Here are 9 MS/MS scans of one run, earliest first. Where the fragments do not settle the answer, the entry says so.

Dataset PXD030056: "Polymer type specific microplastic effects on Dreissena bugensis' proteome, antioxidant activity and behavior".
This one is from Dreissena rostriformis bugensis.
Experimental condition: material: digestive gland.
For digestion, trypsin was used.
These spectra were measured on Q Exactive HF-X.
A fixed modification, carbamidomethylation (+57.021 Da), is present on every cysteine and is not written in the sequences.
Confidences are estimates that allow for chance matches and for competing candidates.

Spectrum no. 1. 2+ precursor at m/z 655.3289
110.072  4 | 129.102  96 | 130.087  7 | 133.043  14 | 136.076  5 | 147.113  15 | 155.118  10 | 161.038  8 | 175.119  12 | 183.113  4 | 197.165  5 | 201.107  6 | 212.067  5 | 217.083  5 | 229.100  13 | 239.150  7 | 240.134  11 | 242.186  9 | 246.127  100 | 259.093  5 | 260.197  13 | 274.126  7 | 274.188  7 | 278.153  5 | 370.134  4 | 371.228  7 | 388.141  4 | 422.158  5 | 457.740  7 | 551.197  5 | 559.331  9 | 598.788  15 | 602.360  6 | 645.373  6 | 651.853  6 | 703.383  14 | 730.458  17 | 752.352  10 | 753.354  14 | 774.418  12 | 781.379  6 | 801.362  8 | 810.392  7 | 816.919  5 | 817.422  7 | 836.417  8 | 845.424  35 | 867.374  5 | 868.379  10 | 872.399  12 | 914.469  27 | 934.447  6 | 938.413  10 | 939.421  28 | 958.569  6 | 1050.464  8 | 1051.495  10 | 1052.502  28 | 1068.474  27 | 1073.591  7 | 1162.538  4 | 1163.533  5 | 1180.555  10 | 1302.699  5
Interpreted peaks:
ion	m/z
y1-H2O	129.102
y1-NH3	130.087
immonium Y	136.076
y1	147.113
b2	242.186
y2	260.197
b3	371.228
y6	810.392
b8	1050.464
y8	1068.474
Candidate sequences:
1) VK(me)EEYEEELK (prob. 0.55)

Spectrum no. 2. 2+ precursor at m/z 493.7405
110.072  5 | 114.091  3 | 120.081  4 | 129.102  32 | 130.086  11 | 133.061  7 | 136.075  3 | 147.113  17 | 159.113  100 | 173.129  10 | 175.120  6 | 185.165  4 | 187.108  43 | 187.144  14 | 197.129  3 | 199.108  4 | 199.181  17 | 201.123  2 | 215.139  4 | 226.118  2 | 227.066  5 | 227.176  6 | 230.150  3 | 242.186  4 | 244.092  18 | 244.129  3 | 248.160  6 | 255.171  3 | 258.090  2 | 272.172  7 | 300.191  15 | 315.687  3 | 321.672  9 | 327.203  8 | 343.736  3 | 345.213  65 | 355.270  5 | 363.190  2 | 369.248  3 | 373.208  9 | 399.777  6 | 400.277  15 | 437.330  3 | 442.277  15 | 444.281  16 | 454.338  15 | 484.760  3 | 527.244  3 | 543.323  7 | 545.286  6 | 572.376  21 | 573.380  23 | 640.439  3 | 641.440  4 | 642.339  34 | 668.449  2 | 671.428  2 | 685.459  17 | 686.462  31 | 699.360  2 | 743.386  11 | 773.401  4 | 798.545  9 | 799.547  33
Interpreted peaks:
ion	m/z
y1	175.120
b2-NH3	227.066
b2	244.092
y2	272.172
y5++	321.672
y6-H2O++	363.190
y4	545.286
y5	642.339
y6	743.386
Candidate sequences:
1) DQTPCIPR (prob. 0.80)

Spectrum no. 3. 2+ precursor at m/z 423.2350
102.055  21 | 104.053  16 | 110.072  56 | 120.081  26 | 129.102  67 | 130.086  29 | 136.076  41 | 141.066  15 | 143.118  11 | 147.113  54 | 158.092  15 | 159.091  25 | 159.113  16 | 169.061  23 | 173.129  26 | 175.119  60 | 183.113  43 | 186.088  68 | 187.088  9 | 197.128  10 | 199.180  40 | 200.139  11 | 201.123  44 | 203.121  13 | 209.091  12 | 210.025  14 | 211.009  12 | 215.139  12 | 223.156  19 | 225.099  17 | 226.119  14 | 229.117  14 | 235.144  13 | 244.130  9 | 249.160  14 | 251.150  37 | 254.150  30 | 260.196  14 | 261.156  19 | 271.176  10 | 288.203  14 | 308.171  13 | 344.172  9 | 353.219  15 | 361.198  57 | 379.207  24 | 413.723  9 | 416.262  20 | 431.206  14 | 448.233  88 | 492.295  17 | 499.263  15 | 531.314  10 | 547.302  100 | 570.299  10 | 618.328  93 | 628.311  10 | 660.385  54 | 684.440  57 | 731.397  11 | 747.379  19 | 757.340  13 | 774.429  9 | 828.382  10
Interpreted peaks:
ion	m/z
a2	158.092
b2-NH3	169.061
y1	175.119
b2	186.088
a3	271.176
y2	288.203
y6-NH3++	379.207
y3-NH3	431.206
y3	448.233
y4	547.302
y5	660.385
y6	774.429
Candidate sequences:
1) ANIVCLR (prob. 0.99)

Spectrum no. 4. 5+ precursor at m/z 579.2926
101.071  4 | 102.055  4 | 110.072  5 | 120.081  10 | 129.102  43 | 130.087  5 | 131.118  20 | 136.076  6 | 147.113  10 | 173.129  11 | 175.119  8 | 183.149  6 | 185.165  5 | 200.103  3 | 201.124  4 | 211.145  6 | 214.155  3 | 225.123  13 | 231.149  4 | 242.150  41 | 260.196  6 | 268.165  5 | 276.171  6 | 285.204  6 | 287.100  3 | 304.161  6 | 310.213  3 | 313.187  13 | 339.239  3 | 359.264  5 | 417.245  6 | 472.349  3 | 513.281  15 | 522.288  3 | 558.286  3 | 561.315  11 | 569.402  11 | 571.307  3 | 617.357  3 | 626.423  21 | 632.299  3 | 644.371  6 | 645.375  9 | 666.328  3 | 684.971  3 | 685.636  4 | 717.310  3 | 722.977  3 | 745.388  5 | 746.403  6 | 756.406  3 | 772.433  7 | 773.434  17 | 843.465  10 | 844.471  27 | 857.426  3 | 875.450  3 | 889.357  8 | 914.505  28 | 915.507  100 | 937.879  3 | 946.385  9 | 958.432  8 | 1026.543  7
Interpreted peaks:
ion	m/z
immonium E	102.055
immonium H	110.072
immonium F	120.081
y1-H2O	129.102
y1-NH3	130.087
y1	147.113
y2	260.196
b2	276.171
y5++	285.204
y3	359.264
y4	472.349
y5	569.402
y6	626.423
b18+++	684.971
b19+++	722.977
Candidate sequences:
1) KFPICDGSHNKHNEDTGDNVGPLVLK picked at isotope +1 (prob. 0.80)

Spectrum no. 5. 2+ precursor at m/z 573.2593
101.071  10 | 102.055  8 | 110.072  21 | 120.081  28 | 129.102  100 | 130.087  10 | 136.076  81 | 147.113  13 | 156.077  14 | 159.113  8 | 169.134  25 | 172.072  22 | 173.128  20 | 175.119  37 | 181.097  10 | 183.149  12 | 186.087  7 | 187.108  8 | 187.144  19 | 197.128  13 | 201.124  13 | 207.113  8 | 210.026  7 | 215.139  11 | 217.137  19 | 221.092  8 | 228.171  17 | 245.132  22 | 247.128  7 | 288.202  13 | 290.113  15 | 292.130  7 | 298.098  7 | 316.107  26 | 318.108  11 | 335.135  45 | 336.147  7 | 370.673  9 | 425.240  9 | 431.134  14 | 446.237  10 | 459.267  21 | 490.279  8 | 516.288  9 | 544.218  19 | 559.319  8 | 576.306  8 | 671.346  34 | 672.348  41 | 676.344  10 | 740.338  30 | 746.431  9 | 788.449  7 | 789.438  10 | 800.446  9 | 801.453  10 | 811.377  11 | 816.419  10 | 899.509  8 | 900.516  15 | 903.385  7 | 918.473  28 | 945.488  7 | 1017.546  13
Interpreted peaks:
ion	m/z
immonium H	110.072
immonium Y	136.076
y1	156.077
b2	172.072
GYA internal	292.130
y2-H2O	298.098
y2	316.107
b3-NH3	318.108
b3	335.135
y6++	370.673
PVLD internal	425.240
y3	431.134
y4	544.218
y6	740.338
y7	811.377
Candidate sequences:
1) NGYAPVLDCH (prob. 0.90)

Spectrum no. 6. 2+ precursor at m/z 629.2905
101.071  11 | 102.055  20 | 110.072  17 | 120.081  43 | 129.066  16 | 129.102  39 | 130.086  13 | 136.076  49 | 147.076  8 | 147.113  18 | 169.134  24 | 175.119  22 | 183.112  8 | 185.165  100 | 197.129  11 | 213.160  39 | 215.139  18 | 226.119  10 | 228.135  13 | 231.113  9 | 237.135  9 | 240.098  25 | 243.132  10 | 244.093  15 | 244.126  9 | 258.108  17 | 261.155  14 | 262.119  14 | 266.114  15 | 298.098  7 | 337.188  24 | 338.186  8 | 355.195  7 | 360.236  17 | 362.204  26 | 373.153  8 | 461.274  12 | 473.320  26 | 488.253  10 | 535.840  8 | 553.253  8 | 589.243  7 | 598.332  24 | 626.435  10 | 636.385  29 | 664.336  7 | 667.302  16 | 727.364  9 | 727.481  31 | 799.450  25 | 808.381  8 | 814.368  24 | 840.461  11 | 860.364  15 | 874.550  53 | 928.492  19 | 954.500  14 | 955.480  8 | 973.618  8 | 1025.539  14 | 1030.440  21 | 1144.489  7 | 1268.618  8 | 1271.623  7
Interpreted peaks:
ion	m/z
immonium E	102.055
immonium F	120.081
y1	175.119
b2	228.135
y4	553.253
y5	667.302
y6	814.368
y8	1030.440
y9	1144.489
Candidate sequences:
1) LNSEFNAFCR (prob. 0.85)

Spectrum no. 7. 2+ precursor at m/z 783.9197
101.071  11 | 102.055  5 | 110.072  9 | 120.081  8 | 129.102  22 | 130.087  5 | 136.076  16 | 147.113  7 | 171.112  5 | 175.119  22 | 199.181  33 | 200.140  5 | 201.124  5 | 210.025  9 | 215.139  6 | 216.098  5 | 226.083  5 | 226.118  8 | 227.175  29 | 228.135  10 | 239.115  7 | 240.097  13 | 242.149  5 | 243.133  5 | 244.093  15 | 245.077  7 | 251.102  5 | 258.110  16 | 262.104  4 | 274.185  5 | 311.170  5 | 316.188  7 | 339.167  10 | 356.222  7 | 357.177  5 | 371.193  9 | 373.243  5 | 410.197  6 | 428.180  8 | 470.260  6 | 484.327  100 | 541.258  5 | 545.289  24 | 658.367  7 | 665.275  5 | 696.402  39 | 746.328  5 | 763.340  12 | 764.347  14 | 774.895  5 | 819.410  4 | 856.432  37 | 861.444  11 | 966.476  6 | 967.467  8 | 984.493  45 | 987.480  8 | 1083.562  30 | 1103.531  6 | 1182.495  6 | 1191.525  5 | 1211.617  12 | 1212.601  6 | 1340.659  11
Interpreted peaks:
ion	m/z
immonium Q	101.071
immonium E	102.055
y1	175.119
a2	199.181
QV-CO internal	200.140
LE-CO internal	215.139
b2	227.175
QV internal	228.135
EQ-H2O internal	240.097
LE internal	243.133
EQ internal	258.110
y2	274.185
EQV-H2O internal	339.167
b3	356.222
EQV internal	357.177
LEQ internal	371.193
LEQV internal	470.260
y4	484.327
y6	696.402
y7	856.432
y8-H2O	966.476
y8-NH3	967.467
y8	984.493
y9	1083.562
y10	1211.617
y11	1340.659
Candidate sequences:
1) LLEQVQCPDPIVR (prob. 0.99)

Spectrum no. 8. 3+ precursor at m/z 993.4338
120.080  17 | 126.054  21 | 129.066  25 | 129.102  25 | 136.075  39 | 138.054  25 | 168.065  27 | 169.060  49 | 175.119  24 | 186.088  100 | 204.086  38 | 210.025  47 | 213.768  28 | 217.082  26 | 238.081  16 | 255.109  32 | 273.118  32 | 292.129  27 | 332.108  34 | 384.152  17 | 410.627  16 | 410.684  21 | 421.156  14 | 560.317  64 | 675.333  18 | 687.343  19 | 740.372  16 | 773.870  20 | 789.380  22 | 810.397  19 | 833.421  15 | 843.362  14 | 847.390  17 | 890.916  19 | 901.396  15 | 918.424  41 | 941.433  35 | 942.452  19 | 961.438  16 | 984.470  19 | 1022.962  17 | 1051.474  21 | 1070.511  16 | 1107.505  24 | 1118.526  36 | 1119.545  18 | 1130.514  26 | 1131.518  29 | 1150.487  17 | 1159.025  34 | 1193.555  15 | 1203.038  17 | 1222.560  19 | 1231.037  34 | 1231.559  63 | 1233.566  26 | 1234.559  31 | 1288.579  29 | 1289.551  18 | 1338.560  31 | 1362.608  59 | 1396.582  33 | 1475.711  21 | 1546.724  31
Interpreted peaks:
ion	m/z
y1-H2O	129.102
immonium Y	136.075
b2-NH3	169.060
b2	186.088
TD internal	217.082
b3-H2O	255.109
b3	273.118
y4	560.317
y5	675.333
y13++	773.870
y6	789.380
y15++	890.916
y7-NH3	901.396
y7	918.424
y16++	941.433
y17++	1022.962
y18++	1051.474
y9	1118.526
y20++	1130.514
y21++	1159.025
y10	1233.566
y10 iso1	1234.559
y11	1362.608
y26++	1396.582
y12	1475.711
y13	1546.724
Candidate sequences:
1) GQSTDGN(deam)GGTGYTYAAIEDTVENDQREK picked at isotope +1 (prob. 0.90)

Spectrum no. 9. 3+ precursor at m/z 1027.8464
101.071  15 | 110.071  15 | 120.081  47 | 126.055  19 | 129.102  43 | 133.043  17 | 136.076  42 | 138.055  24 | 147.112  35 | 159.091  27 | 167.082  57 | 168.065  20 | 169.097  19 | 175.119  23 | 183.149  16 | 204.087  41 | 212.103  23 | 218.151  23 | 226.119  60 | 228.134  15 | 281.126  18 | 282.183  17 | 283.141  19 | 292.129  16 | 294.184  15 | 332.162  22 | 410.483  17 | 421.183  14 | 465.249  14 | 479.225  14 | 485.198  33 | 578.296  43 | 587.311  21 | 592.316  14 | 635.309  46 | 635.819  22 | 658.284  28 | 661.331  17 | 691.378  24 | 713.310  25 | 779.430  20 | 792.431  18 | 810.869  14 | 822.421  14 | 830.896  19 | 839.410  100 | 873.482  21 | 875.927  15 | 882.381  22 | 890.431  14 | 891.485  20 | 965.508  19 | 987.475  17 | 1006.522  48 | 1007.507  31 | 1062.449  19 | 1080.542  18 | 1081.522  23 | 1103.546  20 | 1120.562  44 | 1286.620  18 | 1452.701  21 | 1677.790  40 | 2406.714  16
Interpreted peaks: -
Candidate sequences: unassigned